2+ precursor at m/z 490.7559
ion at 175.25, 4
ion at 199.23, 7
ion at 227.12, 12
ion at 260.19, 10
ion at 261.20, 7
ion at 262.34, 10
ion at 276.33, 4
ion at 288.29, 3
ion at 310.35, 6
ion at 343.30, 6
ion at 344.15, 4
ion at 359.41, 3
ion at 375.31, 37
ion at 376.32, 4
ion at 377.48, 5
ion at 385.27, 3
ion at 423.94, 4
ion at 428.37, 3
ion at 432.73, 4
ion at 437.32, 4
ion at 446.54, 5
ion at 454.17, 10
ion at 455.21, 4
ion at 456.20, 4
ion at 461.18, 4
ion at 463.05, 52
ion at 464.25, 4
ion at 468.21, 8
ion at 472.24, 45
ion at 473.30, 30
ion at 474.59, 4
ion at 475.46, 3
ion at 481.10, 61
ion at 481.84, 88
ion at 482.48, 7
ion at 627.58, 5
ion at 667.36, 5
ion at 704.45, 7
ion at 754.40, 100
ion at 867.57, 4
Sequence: ILSGNGEYK - 95%
Chemical formula: C43H69N11O15 | Monoisotopic mass: 979.4975 Da | Matched intensity: 40% | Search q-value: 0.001 | Observed mass: 979.497 Da | Residues whose order the peaks leave open: G4-E7, Y8-K9
Peak assignments:
mz,ion
754.40,y7
481.84,prec-H2O^2+
227.12,b2
468.21,b5-NH3
199.23,a2
310.35,y2
343.30,a4
667.36,y6
867.57,y8

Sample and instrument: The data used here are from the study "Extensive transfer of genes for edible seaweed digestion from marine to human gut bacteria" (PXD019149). Material from Bacteroides thetaiotaomicron was analysed. Conditions of this sample: strain: 3731. Protease used: trypsin. The mass spectrometer used for acquisition was LTQ Orbitrap Classic. Fragment m/z values are accurate only to about 0.5.